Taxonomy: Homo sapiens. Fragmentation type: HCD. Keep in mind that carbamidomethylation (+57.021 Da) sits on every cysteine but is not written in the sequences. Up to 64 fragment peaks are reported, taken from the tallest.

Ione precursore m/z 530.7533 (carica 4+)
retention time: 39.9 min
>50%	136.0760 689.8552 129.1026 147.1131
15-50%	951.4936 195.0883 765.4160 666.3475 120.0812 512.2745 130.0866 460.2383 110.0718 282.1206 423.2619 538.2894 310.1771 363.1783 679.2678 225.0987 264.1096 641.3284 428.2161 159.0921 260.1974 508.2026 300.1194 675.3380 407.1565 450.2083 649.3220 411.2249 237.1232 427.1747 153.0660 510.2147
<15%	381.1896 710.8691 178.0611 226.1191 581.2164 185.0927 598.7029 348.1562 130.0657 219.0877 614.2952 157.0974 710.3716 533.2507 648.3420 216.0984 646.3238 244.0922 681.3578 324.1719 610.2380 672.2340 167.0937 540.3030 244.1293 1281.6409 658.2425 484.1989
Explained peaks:
m/z 147.1131: y1
m/z 260.1974: y2
m/z 423.2619: y3
m/z 538.2894: y4
m/z 666.3475: y5
m/z 765.4160: y6
m/z 951.4936: y7
m/z 540.3030: y8 2+
m/z 1281.6409: y10
m/z 641.3284: y10 2+
m/z 689.8552: y11 2+
m/z 460.2383: y11 3+
m/z 264.1096: b4 2+
m/z 129.1026: y1-H2O
m/z 130.0866: y1-NH3
m/z 648.3420: y5-H2O
m/z 649.3220: y5-NH3
m/z 610.2380: b5-H2O
m/z 157.0974: int. PS-CO
m/z 185.0927: int. PS
m/z 216.0984: int. TN
m/z 244.0922: int. QD
m/z 244.1293: int. DK
m/z 300.1194: int. PSD
m/z 407.1565: int. QDY
m/z 428.2161: int. PSDK
m/z 614.2952: int. PSDKW
m/z 110.0718: immonium H
m/z 136.0760: immonium Y
m/z 159.0921: immonium W
Leading candidate: [Carbamyl]-HSVCTNPSDKWVQDYIK, 0.99
Mods: carbamylation on the N-terminus
Molecular formula: C92H138N26O30S
Precursor error: +2.3 ppm
Matched intensity: 59%
From protein: C-C motif chemokine 14 (CCL14, Q16627)
Protein positions: 72-88
Species: Homo sapiens
Residues whose order the peaks leave open: H1-C4, T5-N6, S8-D9